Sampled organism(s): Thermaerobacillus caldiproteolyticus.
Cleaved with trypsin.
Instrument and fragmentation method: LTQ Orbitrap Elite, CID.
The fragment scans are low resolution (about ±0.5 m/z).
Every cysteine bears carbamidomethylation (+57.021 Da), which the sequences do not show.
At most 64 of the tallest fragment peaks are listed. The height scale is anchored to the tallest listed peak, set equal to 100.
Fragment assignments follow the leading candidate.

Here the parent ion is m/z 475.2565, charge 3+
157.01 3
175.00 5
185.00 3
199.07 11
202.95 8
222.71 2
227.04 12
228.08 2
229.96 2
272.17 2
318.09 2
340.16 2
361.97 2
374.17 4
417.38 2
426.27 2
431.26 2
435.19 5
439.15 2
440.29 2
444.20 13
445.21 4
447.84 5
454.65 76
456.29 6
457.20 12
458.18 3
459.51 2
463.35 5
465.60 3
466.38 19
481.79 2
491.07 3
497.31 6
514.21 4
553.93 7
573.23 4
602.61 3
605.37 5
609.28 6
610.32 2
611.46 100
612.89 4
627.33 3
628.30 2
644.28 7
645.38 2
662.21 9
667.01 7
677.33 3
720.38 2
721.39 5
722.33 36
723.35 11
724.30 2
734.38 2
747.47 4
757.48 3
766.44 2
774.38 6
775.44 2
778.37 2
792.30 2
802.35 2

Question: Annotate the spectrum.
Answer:
444.20,y4
573.23,y5 +E
644.28,y6 +A
447.84,y8^2+ +HI
497.31,y9^2+ +V
611.46,y11^2+ +DL
662.21,y12^2+ +T
202.95,b2 +TT
157.01,y1-H2O
185.00,b2-H2O
445.21,y4 isotope
645.38,y6 isotope

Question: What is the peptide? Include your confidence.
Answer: TTDLVHIAEPTAR, secure